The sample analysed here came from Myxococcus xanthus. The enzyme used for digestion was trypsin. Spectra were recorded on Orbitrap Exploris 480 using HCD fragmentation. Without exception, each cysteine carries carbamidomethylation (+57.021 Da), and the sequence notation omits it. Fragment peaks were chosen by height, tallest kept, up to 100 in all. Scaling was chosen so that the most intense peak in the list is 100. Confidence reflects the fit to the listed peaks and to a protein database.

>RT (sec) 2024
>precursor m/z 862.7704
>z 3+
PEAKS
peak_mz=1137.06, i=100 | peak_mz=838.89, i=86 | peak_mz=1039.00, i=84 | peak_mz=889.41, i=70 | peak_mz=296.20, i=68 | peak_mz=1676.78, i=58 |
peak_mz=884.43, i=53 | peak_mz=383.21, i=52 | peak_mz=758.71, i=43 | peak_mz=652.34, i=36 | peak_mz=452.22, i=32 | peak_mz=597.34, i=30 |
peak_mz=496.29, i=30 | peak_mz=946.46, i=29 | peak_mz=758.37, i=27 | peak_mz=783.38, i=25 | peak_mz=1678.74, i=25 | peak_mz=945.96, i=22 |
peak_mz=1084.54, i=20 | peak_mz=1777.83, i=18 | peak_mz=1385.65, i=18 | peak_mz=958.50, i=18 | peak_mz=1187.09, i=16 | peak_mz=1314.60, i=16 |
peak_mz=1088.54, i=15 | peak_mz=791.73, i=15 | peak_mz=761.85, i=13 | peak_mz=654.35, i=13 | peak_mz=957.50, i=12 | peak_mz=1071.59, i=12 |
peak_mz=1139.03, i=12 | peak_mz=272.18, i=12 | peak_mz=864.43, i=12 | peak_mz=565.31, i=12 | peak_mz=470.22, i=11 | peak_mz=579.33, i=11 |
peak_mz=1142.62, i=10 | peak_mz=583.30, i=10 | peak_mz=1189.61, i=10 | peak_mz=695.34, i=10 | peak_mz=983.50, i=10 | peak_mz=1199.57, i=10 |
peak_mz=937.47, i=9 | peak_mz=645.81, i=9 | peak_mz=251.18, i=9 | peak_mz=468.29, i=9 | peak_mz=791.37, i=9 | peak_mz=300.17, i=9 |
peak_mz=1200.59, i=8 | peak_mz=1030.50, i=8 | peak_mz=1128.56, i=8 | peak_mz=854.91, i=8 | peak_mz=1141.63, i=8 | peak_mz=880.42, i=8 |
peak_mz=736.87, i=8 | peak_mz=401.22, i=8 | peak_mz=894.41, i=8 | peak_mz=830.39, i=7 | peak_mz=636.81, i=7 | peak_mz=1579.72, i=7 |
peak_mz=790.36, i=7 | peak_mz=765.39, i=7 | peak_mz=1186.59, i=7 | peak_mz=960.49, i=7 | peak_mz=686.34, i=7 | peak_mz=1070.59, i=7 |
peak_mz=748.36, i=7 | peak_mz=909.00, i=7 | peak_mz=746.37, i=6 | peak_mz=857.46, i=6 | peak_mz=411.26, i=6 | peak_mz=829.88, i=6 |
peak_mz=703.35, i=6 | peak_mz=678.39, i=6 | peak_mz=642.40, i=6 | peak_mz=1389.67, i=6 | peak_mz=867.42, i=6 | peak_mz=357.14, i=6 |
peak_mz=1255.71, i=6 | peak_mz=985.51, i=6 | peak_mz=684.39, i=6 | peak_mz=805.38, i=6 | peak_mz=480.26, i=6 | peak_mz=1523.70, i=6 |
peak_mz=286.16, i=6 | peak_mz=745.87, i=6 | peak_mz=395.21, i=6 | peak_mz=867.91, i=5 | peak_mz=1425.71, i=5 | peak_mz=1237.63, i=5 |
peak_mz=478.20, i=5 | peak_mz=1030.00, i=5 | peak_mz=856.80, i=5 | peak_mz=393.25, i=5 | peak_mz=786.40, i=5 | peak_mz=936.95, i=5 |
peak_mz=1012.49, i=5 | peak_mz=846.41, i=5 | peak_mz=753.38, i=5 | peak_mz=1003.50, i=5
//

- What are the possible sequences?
  LTVPVWITPGHADDTVTMSLGYGR
Estimated confidence: 0.99

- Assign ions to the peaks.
  395.21: y3
452.22: y4
565.31: y5
652.34: y6
783.38: y7
884.43: y8
983.50: y9
1084.54: y10
1199.57: y11
1314.60: y12
1385.65: y13
761.85: y14(2+)
1579.72: y15
790.36: y15(2+)
1676.78: y16
838.89: y16(2+)
1777.83: y17
889.41: y17(2+)
945.96: y18(2+)
1039.00: y19(2+)
1088.54: y20(2+)
1137.06: y21(2+)
758.37: y21(3+)
1186.59: y22(2+)
411.26: b4
829.88: y16-H2O(2+)
880.42: y17-H2O(2+)
936.95: y18-H2O(2+)
1030.00: y19-H2O(2+)
1030.50: y19-NH3(2+)
1128.56: y21-NH3(2+)
296.20: b3-H2O
393.25: b4-H2O
678.39: b6-H2O
272.18: int(WI-CO)
286.16: int(VW)
300.17: int(WI)
383.21: int(PVW)
401.22: int(WIT)
478.20: int(PGHAD)
496.29: int(PVWI)
597.34: int(PVWIT)
758.71: y21(3+) M+1
946.46: y18(2+) M+1
1187.09: y22(2+) M+1